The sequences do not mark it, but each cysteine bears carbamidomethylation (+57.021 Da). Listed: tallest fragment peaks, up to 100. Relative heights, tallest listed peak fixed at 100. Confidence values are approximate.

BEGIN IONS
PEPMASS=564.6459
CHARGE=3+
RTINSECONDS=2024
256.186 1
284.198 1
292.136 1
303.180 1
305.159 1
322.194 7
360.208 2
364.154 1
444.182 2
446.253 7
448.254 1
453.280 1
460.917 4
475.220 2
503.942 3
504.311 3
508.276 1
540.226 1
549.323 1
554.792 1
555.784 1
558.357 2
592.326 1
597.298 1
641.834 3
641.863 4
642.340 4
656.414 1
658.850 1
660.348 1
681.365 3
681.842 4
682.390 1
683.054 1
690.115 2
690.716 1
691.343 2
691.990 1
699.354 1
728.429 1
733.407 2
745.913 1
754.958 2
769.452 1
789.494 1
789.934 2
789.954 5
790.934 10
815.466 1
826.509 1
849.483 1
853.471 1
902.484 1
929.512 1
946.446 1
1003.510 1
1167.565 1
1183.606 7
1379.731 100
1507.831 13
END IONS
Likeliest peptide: LAKPVYEAVRNEFR (confidence 90%)
Calculated monoisotopic mass: 1690.9155 Da | Share of listed intensity explained: 63% | Precursor neutral mass: 1690.916 Da | Order not fixed by the main ion series: Y6-E7, A8-E12, F13-R14
Annotated peaks: 1379.73 y11, 1507.83 y12, 322.19 y2, 1183.61 y9, 446.25 y7++, 642.34 y10++ isotope, 641.83 y10++, 681.37 y11-H2O++, 789.93 y13++, 1003.51 y8-NH3, 745.91 y12-NH3++, 364.15 YEA internal

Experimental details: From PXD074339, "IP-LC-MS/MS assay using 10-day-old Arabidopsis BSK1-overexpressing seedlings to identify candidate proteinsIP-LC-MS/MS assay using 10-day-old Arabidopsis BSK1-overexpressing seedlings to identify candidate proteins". Origin (species): Arabidopsis thaliana. Sample conditions: material: seedlings; time: 10 days; extract: anti-GFP immunoprecipitation. The digestion used trypsin. Mass spectrometer timsTOF Pro, fragmentation CID.